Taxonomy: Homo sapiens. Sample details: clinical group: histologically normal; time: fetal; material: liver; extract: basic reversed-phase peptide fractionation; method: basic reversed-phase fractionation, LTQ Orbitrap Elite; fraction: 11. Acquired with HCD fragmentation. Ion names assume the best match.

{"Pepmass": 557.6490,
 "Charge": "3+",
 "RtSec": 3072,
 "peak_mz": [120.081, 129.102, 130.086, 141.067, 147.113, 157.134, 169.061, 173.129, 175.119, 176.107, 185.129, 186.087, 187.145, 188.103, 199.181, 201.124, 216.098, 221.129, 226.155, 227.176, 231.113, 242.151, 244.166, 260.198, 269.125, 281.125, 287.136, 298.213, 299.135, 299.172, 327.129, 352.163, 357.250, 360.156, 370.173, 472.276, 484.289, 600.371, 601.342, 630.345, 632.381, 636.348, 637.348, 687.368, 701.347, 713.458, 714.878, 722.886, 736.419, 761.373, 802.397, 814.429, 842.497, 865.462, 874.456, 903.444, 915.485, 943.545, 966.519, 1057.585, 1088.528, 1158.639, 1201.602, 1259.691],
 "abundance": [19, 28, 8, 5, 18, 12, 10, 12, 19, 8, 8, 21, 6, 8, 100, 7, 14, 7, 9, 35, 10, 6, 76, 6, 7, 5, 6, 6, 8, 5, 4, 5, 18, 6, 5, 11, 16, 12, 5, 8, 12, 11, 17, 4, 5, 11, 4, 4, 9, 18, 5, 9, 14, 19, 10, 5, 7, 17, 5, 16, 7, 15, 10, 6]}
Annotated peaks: 129.102 -> y1-H2O | 130.086 -> y1-NH3 | 147.113 -> y1 | 157.134 -> internal-LA-CO | 185.129 -> internal-LA | 186.087 -> internal-AN | 188.103 -> internal-NT-CO | 199.181 -> a2 | 216.098 -> internal-NT | 226.155 -> y2-H2O | 227.176 -> b2 | 244.166 -> y2 | 269.125 -> internal-ANT-H2O | 287.136 -> internal-ANT | 298.213 -> b3 | 299.172 -> internal-LAN | 357.250 -> y3 | 472.276 -> y4 | 600.371 -> y5 | 630.345 -> y11^2+ | 687.368 -> y12^2+ | 713.458 -> y6 | 722.886 -> y13^2+ | 842.497 -> y7 | 943.545 -> y8 | 1057.585 -> y9 | 1158.639 -> y10 | 1259.691 -> y11
Possible sequences: {"ILANTTNTELKDLPK": "confident"}
Elemental formula: C73H127N19O25; Precursor mass error: +0.1 ppm; Explained intensity: 61%; Cleavages seen: 13 of 14; From protein: Twinfilin-1 (TWF1, Q12792); Location: 213-227; Precursor neutral mass: 1669.925 Da